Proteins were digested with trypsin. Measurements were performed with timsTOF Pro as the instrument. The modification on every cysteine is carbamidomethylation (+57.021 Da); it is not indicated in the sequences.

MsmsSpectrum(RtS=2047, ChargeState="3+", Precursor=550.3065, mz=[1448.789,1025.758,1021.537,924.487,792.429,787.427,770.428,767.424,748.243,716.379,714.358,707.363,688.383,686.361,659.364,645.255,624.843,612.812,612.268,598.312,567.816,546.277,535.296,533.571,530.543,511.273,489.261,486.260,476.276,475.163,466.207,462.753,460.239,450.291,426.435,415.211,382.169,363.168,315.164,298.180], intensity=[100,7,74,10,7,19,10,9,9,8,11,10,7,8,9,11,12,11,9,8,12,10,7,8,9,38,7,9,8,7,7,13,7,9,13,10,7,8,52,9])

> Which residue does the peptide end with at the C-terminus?
K, lysine.

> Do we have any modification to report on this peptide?
No reportable modification.

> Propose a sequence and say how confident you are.
TVSINIPHQLGAAEAK
ID confidence: 0.99

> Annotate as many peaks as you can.
int SIN (315.164) | y9++ (462.753) | y5 (489.261) | y10++ (511.273) | y11++ (567.816) | y12++ (624.843) | y7 (659.364) | b14++ (716.379) | y8 (787.427) | y9 (924.487) | y10 (1021.537) | y14 (1448.789)

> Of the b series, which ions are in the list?
b14.

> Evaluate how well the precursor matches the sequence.
Taking 550.3054 as the calculated m/z, the error equals +2.0 ppm.

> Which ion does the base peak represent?
It is y14 at m/z 1448.789: the last 14 residues (SINIPHQLGAAEAK), charge 1+.

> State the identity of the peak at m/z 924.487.
The signal at m/z 924.487 corresponds to y9, namely the last 9 residues (HQLGAAEAK), charge 1+.